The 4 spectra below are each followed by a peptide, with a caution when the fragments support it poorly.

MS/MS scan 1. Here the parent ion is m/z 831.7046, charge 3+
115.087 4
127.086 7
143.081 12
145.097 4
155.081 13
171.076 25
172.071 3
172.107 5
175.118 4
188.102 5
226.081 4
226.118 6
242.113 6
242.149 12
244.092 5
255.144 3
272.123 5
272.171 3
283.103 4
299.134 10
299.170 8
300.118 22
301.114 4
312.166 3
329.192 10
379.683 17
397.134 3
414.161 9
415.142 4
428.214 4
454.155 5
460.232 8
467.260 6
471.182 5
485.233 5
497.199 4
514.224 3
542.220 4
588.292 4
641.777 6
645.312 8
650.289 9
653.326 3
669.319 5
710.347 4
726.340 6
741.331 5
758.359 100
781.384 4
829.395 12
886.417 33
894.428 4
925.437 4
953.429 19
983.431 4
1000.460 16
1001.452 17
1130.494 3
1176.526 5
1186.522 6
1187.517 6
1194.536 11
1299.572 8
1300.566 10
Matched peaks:
y_7: 758.359
y_9: 886.417
internal-GP[+15.9949]: 171.076
internal-P[+15.9949]GE: 300.118
b_11: 953.429
y_7^2: 379.683
y_10: 1000.460
internal-GP: 155.081
internal-GP[+15.9949]-28: 143.081
y_8: 829.395
b_14: 1194.536
y_3: 329.192
y_13 iso1: 1300.566
internal-P[+15.9949]GQ: 299.134
y_13^2: 650.289
b_5: 414.161
y_13: 1299.572
y_4: 460.232
y_6: 645.312
internal-GP-28: 127.086
internal-AGP[+15.9949]: 242.113
y_12 iso1: 1187.517
internal-AGP: 226.118
y_13-17^2: 641.777
internal-P[+15.9949]AGPK: 467.260
y_12: 1186.522
internal-P[+15.9949]GENG: 471.182
y_7-17: 741.331
b_14-18: 1176.526
b_3: 244.092
b_4: 301.114
y_10-17: 983.431
b_3-18: 226.081
b_4-18: 283.103
b_7: 542.220
y_5: 588.292
a_11: 925.437
y_1: 175.118
y_3-17: 312.166
y_2: 272.171
y_2-17: 255.144
a_7: 514.224
internal-NG: 172.071
Best candidate: GDAGP[+15.9949]AGPKGEPGSP[+15.9949]GENGAP[+15.9949]GQMGPR
ID confidence: 70%
Other contenders: something unlisted - 30%

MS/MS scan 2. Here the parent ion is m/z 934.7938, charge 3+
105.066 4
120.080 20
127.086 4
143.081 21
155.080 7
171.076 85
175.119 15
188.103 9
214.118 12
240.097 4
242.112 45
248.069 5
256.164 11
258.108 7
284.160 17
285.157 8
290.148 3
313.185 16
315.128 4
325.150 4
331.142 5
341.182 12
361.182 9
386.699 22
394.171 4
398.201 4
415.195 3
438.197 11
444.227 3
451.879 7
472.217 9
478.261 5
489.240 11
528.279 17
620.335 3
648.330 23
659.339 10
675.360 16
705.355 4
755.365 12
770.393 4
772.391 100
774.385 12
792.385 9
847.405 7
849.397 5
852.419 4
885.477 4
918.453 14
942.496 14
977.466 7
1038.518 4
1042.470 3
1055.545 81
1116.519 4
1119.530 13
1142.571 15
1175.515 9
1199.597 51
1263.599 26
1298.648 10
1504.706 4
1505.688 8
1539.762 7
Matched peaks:
y_7: 772.391
internal-P[+15.9949]G: 171.076
y_10: 1055.545
y_12: 1199.597
internal-P[+15.9949]GA: 242.112
b_14: 1263.599
y_7^2: 386.699
internal-P[+15.9949]G-28: 143.081
imm F: 120.080
internal-P[+15.9949]GL: 284.160
y_10^2: 528.279
y_1: 175.119
y_11: 1142.571
y_9: 942.496
b_9-18: 774.385
internal-P[+15.9949]GAV: 341.182
y_7-17: 755.365
y_4: 489.240
internal-P[+15.9949]GPP[+15.9949]G: 438.197
y_13: 1298.648
y_6: 659.339
b_9: 792.385
y_4-17: 472.217
y_3: 361.182
internal-GAVG: 285.157
internal-GP: 155.080
b_3: 258.108
y_16: 1539.762
internal-PP[+15.9949]GPI: 478.261
b_10: 849.397
y_15-17^2: 705.355
b_4: 315.128
b_17: 1504.706
y_16^2: 770.393
b_13: 1116.519
b_5-18: 394.171
y_8: 885.477
y_10-17: 1038.518
internal-P[+15.9949]GAVG: 398.201
internal-GPP[+15.9949]G: 325.150
b_3-18: 240.097
internal-GP-28: 127.086
internal-PP[+15.9949]GF: 415.195
Best candidate: GSP[+15.9949]GPP[+15.9949]GPIGPP[+15.9949]GFP[+15.9949]GAVGSP[+15.9949]GLP[+15.9949]GLQGER
ID confidence: 65%
Other contenders: something unlisted - 35%

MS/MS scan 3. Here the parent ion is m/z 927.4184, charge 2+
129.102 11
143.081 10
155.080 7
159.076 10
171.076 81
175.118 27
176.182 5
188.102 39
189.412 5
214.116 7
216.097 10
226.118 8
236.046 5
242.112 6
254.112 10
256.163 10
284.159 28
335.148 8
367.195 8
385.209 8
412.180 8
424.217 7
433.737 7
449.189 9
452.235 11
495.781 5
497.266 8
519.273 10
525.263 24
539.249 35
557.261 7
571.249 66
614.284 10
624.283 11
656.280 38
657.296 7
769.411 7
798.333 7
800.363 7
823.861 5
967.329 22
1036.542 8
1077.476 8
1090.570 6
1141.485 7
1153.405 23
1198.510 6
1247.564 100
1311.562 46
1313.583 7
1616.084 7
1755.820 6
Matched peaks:
y_13-64: 1247.564
y_11^2: 571.249
y_13: 1311.562
y_13^2: 656.280
y_5-18: 539.249
internal-P[+15.9949]GL: 284.159
y_1: 175.118
b_6-18: 525.263
y_13-64^2: 624.283
b_2: 159.076
y_6: 614.284
b_5-18: 412.180
internal-TP[+15.9949]GL: 385.209
y_5: 557.261
y_11: 1141.485
b_3-18: 242.112
y_12: 1198.510
Best candidate: TGTP[+15.9949]GLP[+15.9949]GPP[+15.9949]GP[+15.9949]M[+15.9949]GPP[+15.9949]GDR
ID confidence: 15%
Other contenders: TGTP[+15.9949]GLP[+15.9949]GP[+15.9949]P[+15.9949]GPM[+15.9949]GPP[+15.9949]GDR - 15%; TGTP[+15.9949]GLP[+15.9949]GP[+15.9949]P[+15.9949]GP[+15.9949]MGPP[+15.9949]GDR - 10%; something unlisted - 60%
Localization is not certain.

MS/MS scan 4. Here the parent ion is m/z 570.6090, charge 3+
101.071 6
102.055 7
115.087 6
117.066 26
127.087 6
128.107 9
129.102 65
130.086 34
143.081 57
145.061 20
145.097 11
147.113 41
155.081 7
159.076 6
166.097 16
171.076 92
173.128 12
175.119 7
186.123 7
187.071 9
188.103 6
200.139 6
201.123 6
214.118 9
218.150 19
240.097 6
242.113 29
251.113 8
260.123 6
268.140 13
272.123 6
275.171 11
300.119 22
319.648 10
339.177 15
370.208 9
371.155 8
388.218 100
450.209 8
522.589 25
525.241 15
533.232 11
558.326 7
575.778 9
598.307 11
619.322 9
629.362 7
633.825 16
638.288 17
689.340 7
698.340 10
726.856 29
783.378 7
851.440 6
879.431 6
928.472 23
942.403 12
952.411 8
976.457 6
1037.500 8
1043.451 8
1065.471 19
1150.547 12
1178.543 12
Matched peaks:
y_4: 388.218
b_2: 171.076
y_1-18: 129.102
a_2: 143.081
y_1: 147.113
y_1-17: 130.086
internal-P[+15.9949]GA: 242.113
y_2: 218.150
y_3: 275.171
y_4-18: 370.208
y_2-17: 201.123
y_2-18: 200.139
Best candidate: GP[+15.9949]P[+15.9949]GPYGNP[+15.9949]GLP[+15.9949]GPP[+15.9949]GAK
ID confidence: 20%
Other contenders: GPP[+15.9949]GP[+15.9949]YGNP[+15.9949]GLP[+15.9949]GPP[+15.9949]GAK - 5%; something unlisted - 75%
Localization is not certain.

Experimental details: organism=Homo sapiens. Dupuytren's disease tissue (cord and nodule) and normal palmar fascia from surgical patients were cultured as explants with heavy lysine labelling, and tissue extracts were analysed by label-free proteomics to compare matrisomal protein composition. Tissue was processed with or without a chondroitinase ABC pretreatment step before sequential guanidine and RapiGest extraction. Peptides were generated by digestion with trypsin. The data come from Q Exactive.